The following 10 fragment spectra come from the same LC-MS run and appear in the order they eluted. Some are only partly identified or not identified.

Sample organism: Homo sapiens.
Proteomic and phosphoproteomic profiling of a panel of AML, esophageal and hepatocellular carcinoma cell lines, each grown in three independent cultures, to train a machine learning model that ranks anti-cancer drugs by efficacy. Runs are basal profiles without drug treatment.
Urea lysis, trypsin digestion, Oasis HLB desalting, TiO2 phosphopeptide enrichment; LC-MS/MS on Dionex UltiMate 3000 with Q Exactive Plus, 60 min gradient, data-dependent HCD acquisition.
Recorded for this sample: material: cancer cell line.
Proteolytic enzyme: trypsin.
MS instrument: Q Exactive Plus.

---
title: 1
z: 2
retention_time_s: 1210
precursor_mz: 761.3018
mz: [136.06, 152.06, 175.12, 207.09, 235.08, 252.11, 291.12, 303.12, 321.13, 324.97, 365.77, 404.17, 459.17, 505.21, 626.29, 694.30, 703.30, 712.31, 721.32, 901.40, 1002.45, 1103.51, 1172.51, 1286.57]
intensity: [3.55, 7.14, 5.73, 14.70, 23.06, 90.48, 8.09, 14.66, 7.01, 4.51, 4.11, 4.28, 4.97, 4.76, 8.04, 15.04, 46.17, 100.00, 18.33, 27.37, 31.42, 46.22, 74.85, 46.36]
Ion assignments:
  175.12 y1
  235.08 b2-NH3
  252.11 b2
  321.13 b3-H3PO4
  626.29 y6
  712.31 p-H3PO4++
  901.40 y9
  1002.45 y10
  1103.51 y11
  1172.51 y12-H3PO4
  1286.57 y13-H3PO4
Match: HNS[Phospho]TTSSTSSGGYR
Confidence: 90%
Close rivals: HNST[Phospho]TSSTSSGGYR, probability 10%
Matched intensity: 75% | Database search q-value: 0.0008 | Protein match: Abl interactor 1 (ABI1, Q8IZP0)

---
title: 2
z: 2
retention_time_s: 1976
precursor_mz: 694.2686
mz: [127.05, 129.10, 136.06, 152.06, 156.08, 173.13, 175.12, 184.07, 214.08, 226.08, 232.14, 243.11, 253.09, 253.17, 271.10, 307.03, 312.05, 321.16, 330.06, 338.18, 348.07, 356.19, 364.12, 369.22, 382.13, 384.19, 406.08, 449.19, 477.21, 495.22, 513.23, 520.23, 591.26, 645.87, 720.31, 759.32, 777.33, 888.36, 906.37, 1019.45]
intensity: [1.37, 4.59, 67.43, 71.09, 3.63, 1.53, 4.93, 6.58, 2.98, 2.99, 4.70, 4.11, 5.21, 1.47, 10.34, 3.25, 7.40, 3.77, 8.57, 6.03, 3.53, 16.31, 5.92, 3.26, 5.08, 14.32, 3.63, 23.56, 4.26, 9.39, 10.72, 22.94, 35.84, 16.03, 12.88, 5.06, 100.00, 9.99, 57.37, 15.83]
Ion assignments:
  127.05 b2-H3PO4
  175.12 y1
  184.07 b3-H3PO4
  232.14 y2
  271.10 b4-H3PO4
  384.19 b5-H3PO4
  449.19 y4
  513.23 b6-H3PO4
  520.23 y5
  591.26 y6
  720.31 y7
  759.32 y8-H2O
  777.33 y8
  888.36 y9-H2O
  906.37 y9
  1019.45 y10
Match: GS[Phospho]GSLEGEAAGC[Carbamidomethyl]GR
Confidence: 55%
Close rivals: GSGS[Phospho]LEGEAAGC[Carbamidomethyl]GR, probability 45%
Protein match: Rho GTPase-activating protein 30 (ARHGAP30, Q7Z6I6)

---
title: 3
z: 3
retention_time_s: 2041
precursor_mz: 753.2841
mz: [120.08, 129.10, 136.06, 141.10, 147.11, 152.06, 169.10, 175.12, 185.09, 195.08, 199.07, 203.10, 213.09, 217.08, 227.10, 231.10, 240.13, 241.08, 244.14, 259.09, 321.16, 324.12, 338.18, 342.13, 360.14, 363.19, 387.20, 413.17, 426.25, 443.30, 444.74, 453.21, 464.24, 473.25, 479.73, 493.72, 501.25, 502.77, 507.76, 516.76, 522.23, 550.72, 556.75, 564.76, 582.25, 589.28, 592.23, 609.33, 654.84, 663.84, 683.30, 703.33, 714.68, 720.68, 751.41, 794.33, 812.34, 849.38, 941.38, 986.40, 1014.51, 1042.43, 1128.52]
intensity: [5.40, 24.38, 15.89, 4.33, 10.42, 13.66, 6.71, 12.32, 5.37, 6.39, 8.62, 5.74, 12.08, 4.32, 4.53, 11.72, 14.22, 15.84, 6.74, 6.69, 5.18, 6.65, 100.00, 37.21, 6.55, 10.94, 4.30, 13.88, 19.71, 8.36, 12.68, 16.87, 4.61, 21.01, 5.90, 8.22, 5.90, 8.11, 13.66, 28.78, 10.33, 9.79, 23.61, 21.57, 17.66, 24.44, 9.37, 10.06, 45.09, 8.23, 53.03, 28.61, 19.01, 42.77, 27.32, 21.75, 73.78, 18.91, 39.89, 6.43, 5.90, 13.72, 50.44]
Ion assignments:
  120.08 b2-H2O++
  175.12 y1
  240.13 b2-NH3
  321.16 y2-NH3
  338.18 y2
  342.13 int(TEE-H2O)
  360.14 int(TEE)
  387.20 b3-NH3
  453.21 y3
  501.25 b4-NH3
  582.25 y4
  683.30 y5
  794.33 y6-H2O
  812.34 y6
  941.38 y7
  1042.43 y8
Match: QKFNDS[Phospho]EGDDTEETEDYR
Confidence: 90%
Matched intensity: 38% | Protein match: Bcl-2-associated transcription factor 1 (BCLAF1, Q9NYF8)

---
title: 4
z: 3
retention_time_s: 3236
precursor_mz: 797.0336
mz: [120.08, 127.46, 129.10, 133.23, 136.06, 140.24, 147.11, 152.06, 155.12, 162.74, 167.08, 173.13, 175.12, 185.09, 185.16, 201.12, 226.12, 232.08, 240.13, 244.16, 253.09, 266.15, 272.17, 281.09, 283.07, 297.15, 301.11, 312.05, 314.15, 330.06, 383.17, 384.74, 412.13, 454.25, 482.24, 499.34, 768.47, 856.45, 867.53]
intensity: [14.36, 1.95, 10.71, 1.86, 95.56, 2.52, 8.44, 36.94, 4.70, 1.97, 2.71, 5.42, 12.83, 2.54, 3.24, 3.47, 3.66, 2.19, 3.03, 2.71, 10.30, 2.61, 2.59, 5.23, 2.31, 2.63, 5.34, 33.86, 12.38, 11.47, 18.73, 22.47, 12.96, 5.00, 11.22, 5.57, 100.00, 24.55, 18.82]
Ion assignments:
  173.13 int(TV-CO)
  175.12 y1
  201.12 int(TV)
  253.09 a2
  281.09 b2
  301.11 int(NGE)
  314.15 b3-H3PO4
  384.74 y7++
  412.13 b3
  499.34 y4
  768.47 y7
  856.45 y17++
  867.53 y8
Match: S[Phospho]LMS[Phospho]VSGAETVNGEVPATPVKR
Confidence: 55%
Close rivals: S[Phospho]LMSVS[Phospho]GAETVNGEVPATPVKR, probability 20%; S[Phospho]LMSVSGAET[Phospho]VNGEVPATPVKR, probability 10%; something unlisted, probability 15%
Protein match: RELT-like protein 1 (RELL1, Q8IUW5)

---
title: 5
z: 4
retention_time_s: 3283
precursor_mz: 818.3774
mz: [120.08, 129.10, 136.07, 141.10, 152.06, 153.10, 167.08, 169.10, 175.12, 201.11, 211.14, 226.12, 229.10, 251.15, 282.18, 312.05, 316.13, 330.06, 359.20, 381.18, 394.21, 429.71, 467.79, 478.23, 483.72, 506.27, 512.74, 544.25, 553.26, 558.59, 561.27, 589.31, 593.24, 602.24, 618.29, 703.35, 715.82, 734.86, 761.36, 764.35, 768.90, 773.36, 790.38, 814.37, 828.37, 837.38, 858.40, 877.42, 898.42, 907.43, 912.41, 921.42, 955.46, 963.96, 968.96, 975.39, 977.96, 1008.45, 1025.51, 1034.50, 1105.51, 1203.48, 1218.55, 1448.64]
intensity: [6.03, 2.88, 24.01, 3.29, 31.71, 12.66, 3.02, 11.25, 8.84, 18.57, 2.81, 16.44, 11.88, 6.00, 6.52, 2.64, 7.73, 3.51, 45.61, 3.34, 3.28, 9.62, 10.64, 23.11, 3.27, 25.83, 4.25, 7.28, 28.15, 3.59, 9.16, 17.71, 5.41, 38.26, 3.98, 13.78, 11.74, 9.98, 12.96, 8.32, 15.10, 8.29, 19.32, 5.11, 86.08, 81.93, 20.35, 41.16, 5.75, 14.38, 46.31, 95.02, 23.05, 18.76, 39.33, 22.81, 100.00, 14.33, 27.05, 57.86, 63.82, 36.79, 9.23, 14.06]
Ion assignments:
  120.08 imm(F)
  141.10 int(PA-CO)
  169.10 int(PA)
  175.12 y1
  201.11 int(PM-CO)
  211.14 int(PL)
  226.12 int(PQ)
  229.10 int(PM)
  282.18 int(PAL)
  316.13 int(PMS)
  359.20 y3
  394.21 int(PQPA)
  506.27 y4
  553.26 y10-H3PO4++
  558.59 b14+++
  589.31 y5-H3PO4
  593.24 y10-H2O++
  602.24 y10++
  703.35 y6-H3PO4
  715.82 b12-H2O++
  790.38 y7-H3PO4
  828.37 b14-H2O++
  837.38 b14++
  877.42 y8-H3PO4
  912.41 b16-H2O++
  921.42 b16++
  968.96 b17-H2O++
  975.39 y8
  977.96 b17++
  1008.45 y9-H3PO4
  1025.51 b18-H2O++
  1034.50 b18++
  1105.51 y10-H3PO4
  1203.48 y10
  1448.64 b12
Match: ENDEDDVHQRPLPQPALLPMSSNT[Phospho]FPSR
Confidence: 98%
Matched intensity: 77% | Protein match: Lymphocyte cytosolic protein 2 (LCP2, Q13094)

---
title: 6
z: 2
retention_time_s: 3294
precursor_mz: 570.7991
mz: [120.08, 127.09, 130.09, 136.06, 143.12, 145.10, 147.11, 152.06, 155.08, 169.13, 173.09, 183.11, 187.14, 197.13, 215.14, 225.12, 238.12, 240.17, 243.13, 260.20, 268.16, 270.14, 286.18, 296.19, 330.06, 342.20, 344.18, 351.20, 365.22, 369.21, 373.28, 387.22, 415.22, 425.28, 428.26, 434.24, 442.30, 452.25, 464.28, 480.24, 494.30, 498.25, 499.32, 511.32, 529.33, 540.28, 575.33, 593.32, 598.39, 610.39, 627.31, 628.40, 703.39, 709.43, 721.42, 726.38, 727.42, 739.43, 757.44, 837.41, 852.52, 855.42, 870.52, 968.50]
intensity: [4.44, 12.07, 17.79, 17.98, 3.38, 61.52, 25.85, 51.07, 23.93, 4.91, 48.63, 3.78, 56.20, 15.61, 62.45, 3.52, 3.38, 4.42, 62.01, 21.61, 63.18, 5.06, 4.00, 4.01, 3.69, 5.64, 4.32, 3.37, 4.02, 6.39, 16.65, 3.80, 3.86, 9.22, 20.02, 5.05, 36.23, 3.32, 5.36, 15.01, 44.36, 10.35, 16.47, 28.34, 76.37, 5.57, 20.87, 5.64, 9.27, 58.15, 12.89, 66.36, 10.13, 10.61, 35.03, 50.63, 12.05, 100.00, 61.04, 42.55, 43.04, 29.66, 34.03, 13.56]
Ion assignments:
  130.09 y1-NH3
  145.10 a2
  147.11 y1
  155.08 b2-H2O
  173.09 b2
  187.14 int(TL-CO)
  197.13 int(TL-H2O)
  215.14 int(TL)
  225.12 int(LE-H2O)
  243.13 int(LE)
  260.20 y2
  268.16 b3-H2O
  286.18 b3
  342.20 int(LEV)
  344.18 int(TLE)
  373.28 y3
  387.22 a4
  415.22 b4
  442.30 y4-H3PO4
  529.33 y5-H3PO4
  540.28 y4
  627.31 y5
  628.40 y6-H3PO4
  726.38 y6
  757.44 y7-H3PO4
  837.41 y7-H2O
  855.42 y7
  870.52 y8-H3PO4
  968.50 y8
Match: ATLEVSS[Phospho]IIK
Confidence: 98%
Matched intensity: 61% | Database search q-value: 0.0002 | Protein match: ADP-ribosylation factor GTPase-activating protein 3 (ARFGAP3, Q9NP61)

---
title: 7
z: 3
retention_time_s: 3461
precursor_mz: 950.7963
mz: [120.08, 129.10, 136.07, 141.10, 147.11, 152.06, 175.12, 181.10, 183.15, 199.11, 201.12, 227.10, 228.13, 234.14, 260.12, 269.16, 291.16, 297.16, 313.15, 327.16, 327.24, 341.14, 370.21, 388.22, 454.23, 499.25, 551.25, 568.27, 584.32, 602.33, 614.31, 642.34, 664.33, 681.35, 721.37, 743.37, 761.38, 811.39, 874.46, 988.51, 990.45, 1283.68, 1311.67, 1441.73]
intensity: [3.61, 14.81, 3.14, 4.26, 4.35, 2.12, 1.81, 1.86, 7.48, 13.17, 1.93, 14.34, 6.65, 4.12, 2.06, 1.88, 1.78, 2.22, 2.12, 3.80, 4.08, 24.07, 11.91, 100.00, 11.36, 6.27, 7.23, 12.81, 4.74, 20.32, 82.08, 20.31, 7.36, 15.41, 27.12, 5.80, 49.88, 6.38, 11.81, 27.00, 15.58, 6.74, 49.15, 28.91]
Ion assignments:
  120.08 imm(F)
  129.10 y1-H2O
  147.11 y1
  181.10 int(PT-H2O)
  199.11 int(PT)
  227.10 int(PE)
  228.13 int(NL)
  234.14 y2
  291.16 y3
  327.16 int(PTAG)
  327.24 b3
  341.14 int(PEN)
  370.21 y4-H2O
  388.22 y4
  454.23 int(PENL)
  499.25 y5-H2O
  568.27 int(PENLN)
  584.32 b6-H2O
  602.33 b6
  614.31 y6
  664.33 y12-NH3++
  681.35 int(PENLNL)
  721.37 y13++
  743.37 y7-H2O
  761.38 y7
  874.46 y8
  988.51 y9
  990.45 y19++
  1311.67 b15-H3PO4
  1441.73 y13
Match: KVVGSMPTAGSAGS[Phospho]VPENLNLFPEPGSK
Confidence: 65%
Close rivals: KVVGSMPTAGS[Phospho]AGSVPENLNLFPEPGSK, probability 20%; something unlisted, probability 15%
Protein match: Stromal membrane-associated protein 2 (SMAP2, Q8WU79)

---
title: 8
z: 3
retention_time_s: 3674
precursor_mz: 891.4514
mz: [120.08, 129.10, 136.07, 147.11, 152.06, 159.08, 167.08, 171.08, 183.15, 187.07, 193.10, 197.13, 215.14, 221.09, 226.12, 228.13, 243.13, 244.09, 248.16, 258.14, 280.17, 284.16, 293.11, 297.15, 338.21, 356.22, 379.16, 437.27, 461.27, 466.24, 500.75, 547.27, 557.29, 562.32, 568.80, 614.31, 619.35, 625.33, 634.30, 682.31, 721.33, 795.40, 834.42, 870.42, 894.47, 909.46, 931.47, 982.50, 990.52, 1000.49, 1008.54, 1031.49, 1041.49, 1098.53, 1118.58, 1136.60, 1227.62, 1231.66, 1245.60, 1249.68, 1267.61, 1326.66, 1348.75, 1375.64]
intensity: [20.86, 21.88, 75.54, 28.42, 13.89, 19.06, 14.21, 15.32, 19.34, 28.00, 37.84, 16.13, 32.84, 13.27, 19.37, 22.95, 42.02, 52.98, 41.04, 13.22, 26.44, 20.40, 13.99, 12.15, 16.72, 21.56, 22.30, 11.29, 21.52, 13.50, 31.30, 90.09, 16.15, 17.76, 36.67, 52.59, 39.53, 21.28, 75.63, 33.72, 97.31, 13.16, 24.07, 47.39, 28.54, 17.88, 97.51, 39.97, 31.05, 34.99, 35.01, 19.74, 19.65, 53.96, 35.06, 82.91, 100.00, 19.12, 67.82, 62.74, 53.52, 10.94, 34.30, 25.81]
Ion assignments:
  129.10 y1-H2O
  147.11 y1
  215.14 a2
  228.13 int(VQ)
  243.13 b2
  248.16 y2
  338.21 b3-H2O
  356.22 b3
  437.27 b4-H2O
  466.24 y9++
  500.75 y10-H3PO4++
  547.27 y5
  557.29 y11-H3PO4++
  614.31 y13-H3PO4++
  634.30 y6
  721.33 y7
  834.42 y8
  931.47 y9
  990.52 b9-NH3
  1000.49 y10-H3PO4
  1118.58 b10-NH3
  1227.62 y13-H3PO4
  1231.66 b11-NH3
Match: ELLVSQHTVQLVGGLS[Phospho]PLSSPSDTK
Confidence: 90%
Matched intensity: 44% | Protein match: Apoptotic chromatin condensation inducer in the nucleus (ACIN1, Q9UKV3)
Further peaks fit a co-eluting peptide: DAGYEFDIC[Carbamidomethyl]FTSVQK (2+), giving b2 187.07, b3 244.09, y4 461.27, y5 562.32, y8 982.50

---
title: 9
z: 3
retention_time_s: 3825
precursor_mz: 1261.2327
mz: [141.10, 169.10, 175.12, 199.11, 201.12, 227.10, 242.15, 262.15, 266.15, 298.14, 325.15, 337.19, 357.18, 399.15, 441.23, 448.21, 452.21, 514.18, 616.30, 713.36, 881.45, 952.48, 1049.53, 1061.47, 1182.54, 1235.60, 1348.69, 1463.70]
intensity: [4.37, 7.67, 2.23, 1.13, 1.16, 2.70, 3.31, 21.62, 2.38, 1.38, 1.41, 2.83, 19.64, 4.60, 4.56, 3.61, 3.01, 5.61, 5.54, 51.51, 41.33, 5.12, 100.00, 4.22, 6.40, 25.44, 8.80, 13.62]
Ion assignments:
  141.10 a2
  169.10 b2
  175.12 y1
  199.11 int(PE-CO)
  201.12 int(LS)
  227.10 int(PE)
  242.15 int(LQ)
  262.15 y2
  266.15 int(PAP)
  298.14 b3
  337.19 int(PAPA)
  357.18 y7++
  399.15 int(PEGD)
  441.23 y9++
  448.21 y4
  452.21 int(PPAAD)
  514.18 int(PEGDD)
  616.30 y6
  713.36 y7
  881.45 y9
  952.48 y10
  1049.53 y11
  1061.47 b21-H3PO4++
  1182.54 b11
  1235.60 y13
  1348.69 y14
  1463.70 y15
Match: APEGDDFLSLHAES[Phospho]DGEGALQVDLGEPAPAPPAADSR
Confidence: 80%
Close rivals: APEGDDFLS[Phospho]LHAESDGEGALQVDLGEPAPAPPAADSR, probability 10%
Protein match: Splicing factor, arginine/serine-rich 19 (SCAF1, Q9H7N4)

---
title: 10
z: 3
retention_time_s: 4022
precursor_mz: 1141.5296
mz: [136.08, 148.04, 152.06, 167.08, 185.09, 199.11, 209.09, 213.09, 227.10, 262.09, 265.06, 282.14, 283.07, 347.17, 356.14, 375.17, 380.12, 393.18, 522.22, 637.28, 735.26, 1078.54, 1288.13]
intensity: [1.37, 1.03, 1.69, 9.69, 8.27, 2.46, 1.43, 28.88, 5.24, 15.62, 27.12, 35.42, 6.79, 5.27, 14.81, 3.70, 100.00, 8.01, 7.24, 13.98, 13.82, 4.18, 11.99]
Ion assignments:
  136.08 imm(Y)
  185.09 y2-H3PO4
  199.11 int(PE-CO)
  209.09 int(PE-H2O)
  227.10 int(PE)
  262.09 b3
  265.06 y2-H2O
  282.14 y3-H3PO4
  283.07 y2
  347.17 a4
  356.14 int(PEE)
  375.17 b4
  380.12 y3
  637.28 y6-H3PO4
  735.26 y6
  1078.54 b19++
  1288.13 b23++
Match: GGM[Oxidation]IQTAEQYQFLHHTLALYAGQLPEEPS[Phospho]P
Confidence: 60%
Close rivals: something unlisted, probability 40%